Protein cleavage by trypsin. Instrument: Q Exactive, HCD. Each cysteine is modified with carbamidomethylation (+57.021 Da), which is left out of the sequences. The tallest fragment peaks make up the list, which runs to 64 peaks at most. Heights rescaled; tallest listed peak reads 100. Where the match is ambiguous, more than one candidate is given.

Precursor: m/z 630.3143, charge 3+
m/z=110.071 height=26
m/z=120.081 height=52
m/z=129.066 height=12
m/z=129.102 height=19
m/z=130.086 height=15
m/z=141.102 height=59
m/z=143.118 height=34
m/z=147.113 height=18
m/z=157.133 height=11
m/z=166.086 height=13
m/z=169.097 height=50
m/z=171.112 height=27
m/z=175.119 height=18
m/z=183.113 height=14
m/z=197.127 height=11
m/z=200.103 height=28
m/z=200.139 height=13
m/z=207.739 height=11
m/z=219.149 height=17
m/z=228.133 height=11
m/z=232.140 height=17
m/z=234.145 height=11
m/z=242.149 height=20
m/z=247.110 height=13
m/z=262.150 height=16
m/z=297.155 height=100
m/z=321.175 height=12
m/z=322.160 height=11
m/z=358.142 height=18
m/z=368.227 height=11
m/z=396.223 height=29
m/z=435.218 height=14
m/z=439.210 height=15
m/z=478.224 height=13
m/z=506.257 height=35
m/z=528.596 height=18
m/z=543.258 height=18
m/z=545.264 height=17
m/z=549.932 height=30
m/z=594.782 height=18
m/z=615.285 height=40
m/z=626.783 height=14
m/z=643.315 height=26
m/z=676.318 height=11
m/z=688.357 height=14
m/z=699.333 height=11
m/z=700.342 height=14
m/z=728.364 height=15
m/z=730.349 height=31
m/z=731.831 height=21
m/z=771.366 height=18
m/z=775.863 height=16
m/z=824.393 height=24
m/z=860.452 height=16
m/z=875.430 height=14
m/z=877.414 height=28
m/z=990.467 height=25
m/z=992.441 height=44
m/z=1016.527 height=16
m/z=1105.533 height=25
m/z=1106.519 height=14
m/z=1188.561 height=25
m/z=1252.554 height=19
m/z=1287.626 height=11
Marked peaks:
| m/z | ion |
|---|---|
| 147.113 | y1 +K |
| 234.145 | y2 +S |
| 321.175 | y3 +S |
| 435.218 | y4 +N |
| 506.257 | y5 +A |
| 643.315 | y6 +H |
| 322.160 | y6^2 |
| 730.349 | y7 +S |
| 877.414 | y8 +F |
| 439.210 | y8^2 |
| 992.441 | y9 +D |
| 1105.533 | y10 +I |
| 1252.554 | y11 +M(ox) |
| 626.783 | y11^2 |
| 676.318 | y12^2 +V |
| 775.863 | y14^2 +AQ |
| 824.393 | y15^2 +P |
| 549.932 | y15^3 |
| 129.066 | b2 +AG |
| 242.149 | b3 +L |
| 129.102 | y1-H2O |
| 130.086 | y1-NH3 |
| 1188.561 | y11-CH4SO |
| 594.782 | y11-CH4SO^2 |
| 1287.626 | y12-CH4SO |
| 731.831 | y13-NH3^2 |
| 297.155 | int(PAQ) |
| 396.223 | int(PAQV) |
| 543.258 | int(PAQVM(ox)) |
| 110.071 | imm. H |
| 120.081 | imm. F |
Assignment: AGLPAQVM(ox)IDFSHANSSK (prob. 0.99)
Cleavages seen: 15 of 17 | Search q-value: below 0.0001